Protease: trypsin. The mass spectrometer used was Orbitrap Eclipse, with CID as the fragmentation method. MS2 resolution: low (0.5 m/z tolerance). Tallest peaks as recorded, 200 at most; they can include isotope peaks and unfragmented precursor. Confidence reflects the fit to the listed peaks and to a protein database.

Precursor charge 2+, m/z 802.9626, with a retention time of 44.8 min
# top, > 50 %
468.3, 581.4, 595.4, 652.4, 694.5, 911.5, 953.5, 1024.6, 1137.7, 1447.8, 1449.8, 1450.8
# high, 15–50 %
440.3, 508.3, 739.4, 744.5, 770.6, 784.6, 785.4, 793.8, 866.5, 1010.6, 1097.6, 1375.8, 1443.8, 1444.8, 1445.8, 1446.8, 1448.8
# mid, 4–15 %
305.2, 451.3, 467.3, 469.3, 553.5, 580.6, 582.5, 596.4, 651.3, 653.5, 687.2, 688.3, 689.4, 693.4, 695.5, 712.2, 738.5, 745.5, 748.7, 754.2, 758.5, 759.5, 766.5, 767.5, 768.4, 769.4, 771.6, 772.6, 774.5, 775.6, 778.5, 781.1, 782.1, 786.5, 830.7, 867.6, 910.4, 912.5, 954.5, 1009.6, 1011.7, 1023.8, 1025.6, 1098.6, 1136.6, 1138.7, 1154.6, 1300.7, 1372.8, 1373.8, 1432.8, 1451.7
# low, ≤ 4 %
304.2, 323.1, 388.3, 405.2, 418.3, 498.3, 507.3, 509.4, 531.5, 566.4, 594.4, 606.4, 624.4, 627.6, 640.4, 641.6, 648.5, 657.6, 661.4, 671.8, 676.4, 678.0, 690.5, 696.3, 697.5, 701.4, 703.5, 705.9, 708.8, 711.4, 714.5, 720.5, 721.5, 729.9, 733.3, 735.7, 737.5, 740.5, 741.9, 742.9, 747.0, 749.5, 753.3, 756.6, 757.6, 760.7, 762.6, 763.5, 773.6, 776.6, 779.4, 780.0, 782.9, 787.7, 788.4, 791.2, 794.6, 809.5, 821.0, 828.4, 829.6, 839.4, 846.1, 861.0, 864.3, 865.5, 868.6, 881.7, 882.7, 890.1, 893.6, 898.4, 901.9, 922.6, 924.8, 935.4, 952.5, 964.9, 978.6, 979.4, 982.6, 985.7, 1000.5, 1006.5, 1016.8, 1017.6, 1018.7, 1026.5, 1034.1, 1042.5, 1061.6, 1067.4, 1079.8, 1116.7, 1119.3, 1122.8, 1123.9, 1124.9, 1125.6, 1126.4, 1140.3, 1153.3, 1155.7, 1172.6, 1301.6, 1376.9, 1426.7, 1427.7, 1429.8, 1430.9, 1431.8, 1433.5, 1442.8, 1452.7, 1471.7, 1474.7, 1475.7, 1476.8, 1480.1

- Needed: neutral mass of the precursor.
  It comes to 1603.911 Da, via (m/z − 1.00728) × 2.

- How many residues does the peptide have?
  The peptide is 10 residues long.

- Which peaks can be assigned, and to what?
  * 451.3 = y1
* 508.3 = y2
* 595.4 = y3
* 694.5 = y4
* 866.5 = y6
* 953.5 = y7
* 1024.6 = y8
* 1137.7 = y9
* 468.3 = b1
* 581.4 = b2
* 652.4 = b3
* 739.4 = b4
* 911.5 = b6
* 1010.6 = b7
* 1097.6 = b8
* 1154.6 = b9
* 676.4 = y4-H2O
* 721.5 = b4-H2O
* 778.5 = b5-H2O
* 1136.6 = b9-H2O
* 440.3 = a1
* 553.5 = a2
* 624.4 = a3
* 711.4 = a4
* 793.8 = parent-H2O^2
* 469.3 = b1 M+1
* 509.4 = y2 M+1
* 582.5 = b2 M+1
* 596.4 = y3 M+1
* 653.5 = b3 M+1
* 695.5 = y4 M+1
* 740.5 = b4 M+1
* 779.4 = b5-H2O M+1
* 867.6 = y6 M+1
* 912.5 = b6 M+1
* 954.5 = y7 M+1
* 1011.7 = b7 M+1
* 1025.6 = y8 M+1
* 1098.6 = b8 M+1
* 1138.7 = y9 M+1
* 1155.7 = b9 M+1

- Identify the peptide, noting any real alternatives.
    [+304.2071]-YIASGDVSGK[+304.2071] [0.99]

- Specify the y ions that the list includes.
  y1, y2, y3, y4, y6, y7, y8 and y9.

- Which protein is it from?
  WD repeat-containing protein 1 (WDR1, O75083), residues 72 to 81.

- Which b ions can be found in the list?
  b1, b2, b3, b4, b6, b7, b8 and b9.